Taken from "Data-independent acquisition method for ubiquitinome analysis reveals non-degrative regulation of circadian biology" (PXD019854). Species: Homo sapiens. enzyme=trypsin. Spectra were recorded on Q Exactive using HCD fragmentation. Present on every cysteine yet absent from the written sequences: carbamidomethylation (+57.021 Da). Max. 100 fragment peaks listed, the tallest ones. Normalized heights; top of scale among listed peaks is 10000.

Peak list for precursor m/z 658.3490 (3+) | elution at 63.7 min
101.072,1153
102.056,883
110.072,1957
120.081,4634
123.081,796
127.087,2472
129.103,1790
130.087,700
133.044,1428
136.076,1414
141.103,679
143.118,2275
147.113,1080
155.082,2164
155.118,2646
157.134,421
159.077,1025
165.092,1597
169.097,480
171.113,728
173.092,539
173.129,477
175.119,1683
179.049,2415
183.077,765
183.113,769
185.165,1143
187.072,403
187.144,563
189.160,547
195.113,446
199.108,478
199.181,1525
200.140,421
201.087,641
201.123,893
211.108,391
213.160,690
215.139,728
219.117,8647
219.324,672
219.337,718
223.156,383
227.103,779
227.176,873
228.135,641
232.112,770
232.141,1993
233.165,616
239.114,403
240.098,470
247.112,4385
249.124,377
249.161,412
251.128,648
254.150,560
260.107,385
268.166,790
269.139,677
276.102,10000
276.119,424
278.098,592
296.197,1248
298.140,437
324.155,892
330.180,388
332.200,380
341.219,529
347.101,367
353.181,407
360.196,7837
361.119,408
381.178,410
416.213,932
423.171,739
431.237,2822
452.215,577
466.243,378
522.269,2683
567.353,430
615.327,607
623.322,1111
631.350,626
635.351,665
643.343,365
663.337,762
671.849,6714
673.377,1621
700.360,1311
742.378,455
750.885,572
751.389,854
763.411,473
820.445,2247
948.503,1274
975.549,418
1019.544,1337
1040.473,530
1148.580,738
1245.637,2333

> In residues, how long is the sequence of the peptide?
17 residues.

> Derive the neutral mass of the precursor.
The m/z less the proton mass (1.00728), all multiplied by 3, is 1972.025 Da.

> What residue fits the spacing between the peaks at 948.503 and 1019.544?
A residue mass of 71.037, that of alanine (A), matches the observed gap of 71.041.

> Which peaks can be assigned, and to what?
y1 at 175.12, y2 at 232.14, y4 at 431.24, y5 at 673.38, y6 at 820.45, y7 at 948.50, y8 at 1019.54, y9 at 1148.58, y10 at 1245.64, y10++ at 623.32, y11++ at 671.85, y12++ at 700.36, y13++ at 750.89, b2 at 247.11, b3 at 360.20, b6 at 631.35, y7-NH3++ at 466.24, y11-NH3++ at 663.34, y13-NH3++ at 742.38, b2-CH4SO at 183.11, b3-CH4SO at 296.20, b6-CH4SO at 567.35, a2 at 219.12, a3 at 332.20, internal-GP-CO at 127.09, internal-GP at 155.08, internal-TG at 159.08, internal-EA-CO at 173.09, internal-EA-H2O at 183.08, internal-VI-CO at 185.17, internal-IT-CO at 187.14, internal-PP at 195.11, internal-PE-CO at 199.11, internal-II-CO at 199.18, internal-EA at 201.09, internal-VI at 213.16, internal-IT at 215.14, internal-PE at 227.10, internal-II at 227.18, internal-PEA at 298.14, internal-PPE at 324.16, internal-TGPP at 353.18, internal-GPPE at 381.18, Q immonium at 101.07, E immonium at 102.06, F immonium at 120.08, y13++ 13C at 751.39

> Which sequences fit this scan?
1) M[+15.9949]VIITGPPEAQFK[+114.0429]AQGR [99%]

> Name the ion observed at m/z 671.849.
Peak m/z 671.849 -> y11++: the last 11 residues (PPEAQFKAQGR), charge 2+.

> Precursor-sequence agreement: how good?
Compared with the calculated m/z (658.3473), the error amounts to +2.6 ppm.

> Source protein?
Insulin-like growth factor 2 mRNA-binding protein 1 (IGF2BP1, Q9NZI8), residues 453 to 469 (not unique: other genes encoding it, 2).

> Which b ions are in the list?
b2, b3 and b6.